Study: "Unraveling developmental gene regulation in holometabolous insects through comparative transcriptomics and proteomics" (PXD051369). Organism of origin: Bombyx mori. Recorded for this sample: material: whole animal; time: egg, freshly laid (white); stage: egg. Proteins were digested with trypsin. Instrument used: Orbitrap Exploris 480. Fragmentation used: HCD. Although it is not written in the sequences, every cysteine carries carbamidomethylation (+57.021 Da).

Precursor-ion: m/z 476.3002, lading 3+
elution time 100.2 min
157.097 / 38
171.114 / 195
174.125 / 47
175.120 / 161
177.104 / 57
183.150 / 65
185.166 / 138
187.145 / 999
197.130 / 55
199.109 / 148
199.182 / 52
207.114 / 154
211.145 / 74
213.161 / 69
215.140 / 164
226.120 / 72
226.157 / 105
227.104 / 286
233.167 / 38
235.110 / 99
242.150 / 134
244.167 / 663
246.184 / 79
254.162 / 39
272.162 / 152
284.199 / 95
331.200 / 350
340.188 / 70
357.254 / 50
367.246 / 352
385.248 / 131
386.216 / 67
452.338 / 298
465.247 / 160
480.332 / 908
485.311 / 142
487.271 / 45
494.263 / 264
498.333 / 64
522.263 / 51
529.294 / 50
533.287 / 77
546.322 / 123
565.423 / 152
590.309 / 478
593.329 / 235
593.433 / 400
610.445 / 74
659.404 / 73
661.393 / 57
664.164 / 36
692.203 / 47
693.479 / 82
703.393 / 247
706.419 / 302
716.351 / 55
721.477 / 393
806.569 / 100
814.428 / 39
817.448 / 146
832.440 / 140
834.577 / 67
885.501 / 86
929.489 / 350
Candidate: RPLILQLVYSPK, high, 99%
Formula: C68H115N17O16
Explained intensity: 40%
Bond coverage: 8 of 11
Order not shown by the fragments: R1-P2, L5-Q6, P11-K12
Peak labels: y3-H2O++ (157.10), b3-H2O++ (175.12), y2-H2O (226.16), y2 (244.17), b2 (254.16), y3 (331.20), b3 (367.25), a4 (452.34), b4 (480.33), y4 (494.26), y5 (593.33), a6 (693.48), y6 (706.42), b6 (721.48), y7-NH3 (817.45)